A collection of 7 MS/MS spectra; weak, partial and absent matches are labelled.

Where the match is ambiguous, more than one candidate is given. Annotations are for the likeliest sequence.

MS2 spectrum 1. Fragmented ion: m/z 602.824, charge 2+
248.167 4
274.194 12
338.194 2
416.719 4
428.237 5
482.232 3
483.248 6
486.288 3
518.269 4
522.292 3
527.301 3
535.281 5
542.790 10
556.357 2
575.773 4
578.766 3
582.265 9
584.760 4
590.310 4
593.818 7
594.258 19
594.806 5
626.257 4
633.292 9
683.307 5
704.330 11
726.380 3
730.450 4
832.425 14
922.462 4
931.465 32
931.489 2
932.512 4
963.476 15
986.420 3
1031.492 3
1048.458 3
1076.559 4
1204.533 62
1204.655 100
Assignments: 274.194 = y(2) +VR, 518.269 = y(4) +ED, 633.292 = y(5) +D, 704.330 = y(6) +A, 832.425 = y(7) +K, 416.719 = y(7)++, 963.476 = y(8) +M, 482.232 = y(8)++, 1076.559 = y(9) +I, 931.465 = b(8), 593.818 = precursor-H2O++, 1204.655 = precursor
Interpretation: KIMKADEDVR - firm
Elemental formula: C50H89N15O17S
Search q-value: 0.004

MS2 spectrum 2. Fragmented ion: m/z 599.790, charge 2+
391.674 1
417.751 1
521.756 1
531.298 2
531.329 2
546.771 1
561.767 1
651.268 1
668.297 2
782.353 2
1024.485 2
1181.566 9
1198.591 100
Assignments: 531.298 = y(4), 668.297 = b(5), 391.674 = b(6)++ +N, 651.268 = b(5)-NH3
Interpretation: RHQMDNIER - good
Elemental formula: C47H79N19O16S
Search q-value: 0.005

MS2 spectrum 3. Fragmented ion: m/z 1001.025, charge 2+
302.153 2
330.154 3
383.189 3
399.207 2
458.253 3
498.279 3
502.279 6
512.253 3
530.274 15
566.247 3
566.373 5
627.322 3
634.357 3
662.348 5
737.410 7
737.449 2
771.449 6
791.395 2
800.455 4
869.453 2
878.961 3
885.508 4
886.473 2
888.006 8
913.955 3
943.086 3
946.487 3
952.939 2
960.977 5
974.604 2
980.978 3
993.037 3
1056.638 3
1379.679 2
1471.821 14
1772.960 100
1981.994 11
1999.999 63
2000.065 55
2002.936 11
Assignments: 771.449 = y(7), 1772.960 = y(17), 383.189 = b(4), 627.322 = b(6) +FP, 512.253 = b(5)-H2O, 302.153 = int PGF
Interpretation: EVPGFPVYGVANPTIDGIR - tentative

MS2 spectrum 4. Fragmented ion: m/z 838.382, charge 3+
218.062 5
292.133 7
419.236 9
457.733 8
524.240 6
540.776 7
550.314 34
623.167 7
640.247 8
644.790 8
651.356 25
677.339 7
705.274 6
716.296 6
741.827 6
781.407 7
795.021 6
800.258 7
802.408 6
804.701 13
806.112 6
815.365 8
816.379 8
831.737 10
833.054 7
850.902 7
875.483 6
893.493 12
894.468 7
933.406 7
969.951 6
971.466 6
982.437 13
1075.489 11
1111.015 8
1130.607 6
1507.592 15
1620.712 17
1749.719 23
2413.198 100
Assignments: 651.356 = y(6), 893.493 = y(8) +EL, 716.296 = b(6), 815.365 = b(7) +V, 1507.592 = b(13), 1749.719 = b(15) +LE, 982.437 = b(17)++ +LT, 875.483 = y(8)-H2O
Interpretation: ARDEDEVVC[Carbamidomethyl]SGC[Carbamidomethyl]ELELTGQAFK - good
Elemental formula: C103H165N29O40S2
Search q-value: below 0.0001

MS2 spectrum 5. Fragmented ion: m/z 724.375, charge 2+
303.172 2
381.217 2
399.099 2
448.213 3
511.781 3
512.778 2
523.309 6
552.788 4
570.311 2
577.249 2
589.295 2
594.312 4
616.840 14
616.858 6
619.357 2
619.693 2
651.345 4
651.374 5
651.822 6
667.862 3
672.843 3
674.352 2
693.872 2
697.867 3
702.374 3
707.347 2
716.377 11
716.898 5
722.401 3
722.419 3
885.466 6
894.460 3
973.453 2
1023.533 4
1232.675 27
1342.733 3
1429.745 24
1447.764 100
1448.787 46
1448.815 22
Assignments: 523.309 = y(4), 651.374 = y(6) +AG, 722.401 = y(7) +A, 885.466 = y(8) +Y, 1232.675 = y(11) +PLH, 616.840 = y(11)++, 1447.764 = precursor
Interpretation: NTPLHYAAGYGRK - good
Elemental formula: C65H98N20O18
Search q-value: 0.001

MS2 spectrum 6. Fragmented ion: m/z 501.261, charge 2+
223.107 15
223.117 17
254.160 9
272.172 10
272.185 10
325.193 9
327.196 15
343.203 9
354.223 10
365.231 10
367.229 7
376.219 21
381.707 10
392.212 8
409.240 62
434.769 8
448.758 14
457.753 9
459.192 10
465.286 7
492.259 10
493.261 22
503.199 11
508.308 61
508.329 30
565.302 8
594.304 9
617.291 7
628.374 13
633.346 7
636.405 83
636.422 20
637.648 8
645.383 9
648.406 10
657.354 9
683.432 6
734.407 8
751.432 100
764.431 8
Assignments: 272.172 = y(2) +PR, 409.240 = y(3) +H, 508.308 = y(4) +V, 636.405 = y(5) +K, 751.432 = y(6) +D, 376.219 = y(6)++, 457.753 = y(7)++ +Y, 392.212 = y(3)-NH3, 734.407 = y(6)-NH3, 223.107 = a(2), 492.259 = precursor-H2O++, 343.203 = int DKV
Interpretation: SYDKVHPR - firm
Elemental formula: C44H68N14O13
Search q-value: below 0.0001

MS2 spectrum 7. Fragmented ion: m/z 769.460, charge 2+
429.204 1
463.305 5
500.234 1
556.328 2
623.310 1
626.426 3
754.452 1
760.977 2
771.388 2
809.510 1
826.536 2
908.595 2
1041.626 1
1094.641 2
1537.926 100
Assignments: 826.536 = y(7), 463.305 = y(8)++ +V, 556.328 = y(10)++ +AD, 809.510 = y(7)-NH3, 1094.641 = y(10)-NH3
Interpretation: ALLEADVSLPVVRR - tentative

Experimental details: The sample was taken from Arabidopsis thaliana. Sample details: material: seedlings; time: 10 days; extract: anti-GFP immunoprecipitation. Protease: trypsin. Run on timsTOF Pro, fragmented with CID.